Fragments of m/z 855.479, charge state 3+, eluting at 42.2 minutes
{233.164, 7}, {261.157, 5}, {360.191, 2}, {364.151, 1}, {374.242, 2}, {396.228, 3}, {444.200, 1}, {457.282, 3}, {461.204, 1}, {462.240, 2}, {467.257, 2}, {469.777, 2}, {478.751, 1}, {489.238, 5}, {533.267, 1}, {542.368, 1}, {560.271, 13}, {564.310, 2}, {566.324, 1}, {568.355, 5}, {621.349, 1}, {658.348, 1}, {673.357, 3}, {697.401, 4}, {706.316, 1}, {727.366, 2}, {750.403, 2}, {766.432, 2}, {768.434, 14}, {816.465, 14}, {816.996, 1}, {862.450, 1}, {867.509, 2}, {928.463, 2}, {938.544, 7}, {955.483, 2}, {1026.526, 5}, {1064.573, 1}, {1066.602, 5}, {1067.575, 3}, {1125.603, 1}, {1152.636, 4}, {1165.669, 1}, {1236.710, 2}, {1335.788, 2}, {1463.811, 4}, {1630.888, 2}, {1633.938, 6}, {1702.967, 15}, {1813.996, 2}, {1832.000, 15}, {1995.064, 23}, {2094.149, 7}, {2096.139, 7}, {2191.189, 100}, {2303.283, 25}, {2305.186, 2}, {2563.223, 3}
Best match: IFLPVYEAPAGAVAVQAVAEPAKPR
Certainty: secure
Modifications: none; Chemical formula: C120H190N30O32; Explained intensity: 75%; Bonds covered: 17 of 24; Observed mass: 2563.415 Da; Order taken from the database: I1-F2, P4-V5, P9-A10, G11-A12, A22-R25
Peak assignments: 233.164 (a2); 261.157 (b2); 360.191 (int(PVY)); 364.151 (int(YEA)); 374.242 (b3); 457.282 (int(FLPV)); 461.204 (int(YEAP)); 469.777 (y9++); 489.238 (int(PVYE)); 560.271 (int(PVYEA)); 568.355 (y5); 697.401 (y6); 768.434 (y7); 816.465 (y17++); 867.509 (y8); 938.544 (y9); 1066.602 (y10); 1152.636 (y23++); 1165.669 (y11); 1236.710 (y12); 1335.788 (y13); 1463.811 (y15); 1702.967 (y18); 1813.996 (y19-H2O); 1832.000 (y19); 1995.064 (y20); 2094.149 (b21); 2191.189 (y22)

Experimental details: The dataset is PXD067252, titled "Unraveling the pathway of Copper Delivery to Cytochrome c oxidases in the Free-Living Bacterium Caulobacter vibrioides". Sample from Caulobacter vibrioides NA1000. Sample conditions: strain: NA1000; material: whole cells. Proteins were subjected to digestion with trypsin. Acquired on timsTOF Pro.